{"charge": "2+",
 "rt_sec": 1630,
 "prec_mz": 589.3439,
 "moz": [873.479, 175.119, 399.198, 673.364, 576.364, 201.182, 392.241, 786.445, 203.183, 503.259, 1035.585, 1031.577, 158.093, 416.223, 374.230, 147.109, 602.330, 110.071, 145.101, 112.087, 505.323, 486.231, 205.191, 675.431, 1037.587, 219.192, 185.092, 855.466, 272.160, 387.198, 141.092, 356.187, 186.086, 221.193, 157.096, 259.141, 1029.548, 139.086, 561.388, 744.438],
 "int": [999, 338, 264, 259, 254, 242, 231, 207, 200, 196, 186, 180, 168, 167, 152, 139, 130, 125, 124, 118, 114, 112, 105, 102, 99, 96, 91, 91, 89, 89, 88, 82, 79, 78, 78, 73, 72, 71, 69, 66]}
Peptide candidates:
#1 (itraq8)-SLAVSPSGR (0.99)
PTMs: an iTRAQ 8-plex tag on the N-terminus; Residues the ladder does not order: P6-G8
Fragment assignments: y1 = 175.119, y4-NH3 = 399.198, y7 = 673.364, b3 = 576.364, b1 = 392.241, y8 = 786.445, y5 = 503.259, y1-NH3 = 158.093, y4 = 416.223, y6 = 602.330, imm. R-NH3 = 112.087, b2 = 505.323, y5-NH3 = 486.231, b4 = 675.431

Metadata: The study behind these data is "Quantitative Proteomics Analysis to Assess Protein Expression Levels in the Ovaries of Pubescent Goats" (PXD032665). This one is from Capra hircus. Recorded for this sample: strain: Anhui white goat; material: ovary; itraq mix: prepubertal and pubertal ovaries. The protease used was trypsin. The instrument was Q Exactive HF.